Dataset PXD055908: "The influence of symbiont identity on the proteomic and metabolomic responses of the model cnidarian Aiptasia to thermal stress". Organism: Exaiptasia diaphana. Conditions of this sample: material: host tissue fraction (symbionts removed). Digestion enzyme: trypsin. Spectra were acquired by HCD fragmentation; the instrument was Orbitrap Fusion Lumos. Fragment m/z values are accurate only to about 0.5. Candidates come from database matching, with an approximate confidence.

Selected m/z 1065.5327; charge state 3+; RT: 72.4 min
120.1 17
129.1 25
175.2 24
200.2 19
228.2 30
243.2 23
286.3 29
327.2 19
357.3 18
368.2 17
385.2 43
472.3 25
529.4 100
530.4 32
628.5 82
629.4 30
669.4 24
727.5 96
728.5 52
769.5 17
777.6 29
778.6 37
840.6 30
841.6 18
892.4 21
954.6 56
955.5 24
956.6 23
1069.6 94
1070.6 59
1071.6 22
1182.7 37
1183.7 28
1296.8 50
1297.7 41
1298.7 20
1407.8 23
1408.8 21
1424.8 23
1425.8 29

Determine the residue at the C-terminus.
R = arginine.

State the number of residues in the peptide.
The peptide has 29 residues.

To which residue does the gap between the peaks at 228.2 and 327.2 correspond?
They sit 99.0 apart, and that matches valine (V) (residue mass 99.1).

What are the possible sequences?
VKVTYADDFEDSDSVVQNLDNIVVGSPLR
P(correct): 99%

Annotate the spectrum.
mz,ion
175.2,y1
385.2,y3
472.3,y4
529.4,y5
628.5,y6
727.5,y7
840.6,y8
954.6,y9
1069.6,y10
1182.7,y11
1296.8,y12
1424.8,y13
228.2,b2
327.2,b3
892.4,b8
368.2,y3-NH3
1407.8,y13-NH3
1425.8,y26-H2O++
200.2,a2
120.1,immonium F
530.4,y5 iso1
629.4,y6 iso1
728.5,y7 iso1
841.6,y8 iso1
955.5,y9 iso1
1070.6,y10 iso1
1183.7,y11 iso1
1297.7,y12 iso1
1408.8,y13-NH3 iso1

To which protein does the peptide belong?
Neuroglian-like (A0A913YNL4), residues 120 to 148.

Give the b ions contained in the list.
b2, b3 and b8.

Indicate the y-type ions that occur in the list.
y1, y3, y4, y5, y6, y7, y8, y9, y10, y11, y12 and y13.